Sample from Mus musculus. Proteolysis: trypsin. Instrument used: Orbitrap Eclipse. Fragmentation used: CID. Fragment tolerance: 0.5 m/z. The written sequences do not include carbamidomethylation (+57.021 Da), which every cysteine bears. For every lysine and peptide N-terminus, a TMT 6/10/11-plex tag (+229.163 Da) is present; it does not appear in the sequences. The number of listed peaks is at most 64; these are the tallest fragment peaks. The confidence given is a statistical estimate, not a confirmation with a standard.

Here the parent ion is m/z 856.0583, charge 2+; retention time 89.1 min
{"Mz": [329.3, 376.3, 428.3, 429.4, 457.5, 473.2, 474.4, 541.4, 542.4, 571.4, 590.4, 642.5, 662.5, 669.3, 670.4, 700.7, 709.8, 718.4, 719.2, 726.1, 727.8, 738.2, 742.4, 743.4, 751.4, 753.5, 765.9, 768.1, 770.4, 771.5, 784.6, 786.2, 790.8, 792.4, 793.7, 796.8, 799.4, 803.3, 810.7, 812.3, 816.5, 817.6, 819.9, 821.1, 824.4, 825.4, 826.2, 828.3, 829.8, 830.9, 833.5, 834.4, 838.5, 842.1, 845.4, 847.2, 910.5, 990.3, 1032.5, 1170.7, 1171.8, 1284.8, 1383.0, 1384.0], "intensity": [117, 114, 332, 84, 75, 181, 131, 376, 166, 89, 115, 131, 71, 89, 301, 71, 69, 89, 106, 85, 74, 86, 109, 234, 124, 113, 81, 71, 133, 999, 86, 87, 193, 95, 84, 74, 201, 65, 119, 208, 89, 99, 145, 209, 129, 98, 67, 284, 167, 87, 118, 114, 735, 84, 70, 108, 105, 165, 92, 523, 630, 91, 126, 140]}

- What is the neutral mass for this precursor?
  It is 1710.102 Da, since (m/z − 1.00728) × 2 gives that value.

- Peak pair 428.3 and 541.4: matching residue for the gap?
  That is a gap of 113.1, so it matches leucine or isoleucine (L/I) (residue mass 113.1).

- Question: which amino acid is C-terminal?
  K, lysine.

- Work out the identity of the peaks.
  376.3	y1 +K
590.4	y3 +LT
1170.7	y8
642.5	y9(2+) +I
1383.0	y10 +V
329.3	b1 +V
428.3	b2 +V
541.4	b3 +I
751.4	b5 +PL
847.2	prec-H2O(2+)
429.4	b2 13C
542.4	b3 13C

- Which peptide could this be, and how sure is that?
  VVIPLLQELTK
Confidence: 0.99

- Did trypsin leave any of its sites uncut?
  No site was missed.

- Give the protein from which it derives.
  WD repeat-containing protein 43 (Wdr43, Q6ZQL4), residues 499 to 509.

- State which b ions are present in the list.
  b1, b2, b3 and b5.